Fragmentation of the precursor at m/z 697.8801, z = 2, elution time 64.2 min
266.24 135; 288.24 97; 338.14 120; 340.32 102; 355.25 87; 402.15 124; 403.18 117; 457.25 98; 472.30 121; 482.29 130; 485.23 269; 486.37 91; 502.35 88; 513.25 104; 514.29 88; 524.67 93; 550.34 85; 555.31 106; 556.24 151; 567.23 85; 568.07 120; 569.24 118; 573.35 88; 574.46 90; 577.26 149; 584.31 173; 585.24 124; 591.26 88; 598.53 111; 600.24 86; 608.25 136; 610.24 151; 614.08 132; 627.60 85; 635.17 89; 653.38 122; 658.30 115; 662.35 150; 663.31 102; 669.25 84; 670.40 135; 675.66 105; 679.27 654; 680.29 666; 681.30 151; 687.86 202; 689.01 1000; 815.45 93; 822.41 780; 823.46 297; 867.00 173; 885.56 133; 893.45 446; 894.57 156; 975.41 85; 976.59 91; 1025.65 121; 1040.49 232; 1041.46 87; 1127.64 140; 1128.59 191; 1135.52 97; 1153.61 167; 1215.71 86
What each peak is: [(482.29, "y4+"), (610.24, "y5+ +Q"), (822.41, "y7+ +PD"), (893.45, "y8+ +A"), (1040.49, "y9+ +F"), (1153.61, "y10+ +L"), (577.26, "y10++"), (355.25, "b3+ +QIL"), (502.35, "b4+ +F"), (573.35, "b5+ +A"), (670.40, "b6+ +P"), (338.14, "b3-NH3+"), (485.23, "b4-NH3+"), (555.31, "b5-H2O+"), (556.24, "b5-NH3+"), (653.38, "b6-NH3+"), (689.01, "p-H2O++"), (486.37, "b4-NH3+ isotope"), (823.46, "y7+ isotope"), (894.57, "y8+ isotope"), (1041.46, "y9+ isotope")]
Possible peptides:
1. QILFAPDQHLGR, 0.99
Modified residues: none; Formula: C63H99N19O17; Theoretical neutral mass: 1393.7466 Da; Precursor mass error: -0.7 ppm; Matched intensity: 45%; Backbone bonds with an ion: 7 of 11; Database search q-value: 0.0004; Source protein: Quinolinate synthase (nadA, Q1D951); Species: Myxococcus xanthus; Neutral mass: 1393.746 Da; Residues whose order the peaks leave open: Q1-I2, H9-R12

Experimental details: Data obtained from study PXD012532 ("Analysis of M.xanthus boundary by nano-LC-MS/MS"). Species: Myxococcus xanthus DK 1622. Proteins were cut into peptides with trypsin. MS instrument: LTQ Orbitrap Velos | fragmentation: CID. Fragment masses are of low resolution, good to about 0.5 m/z.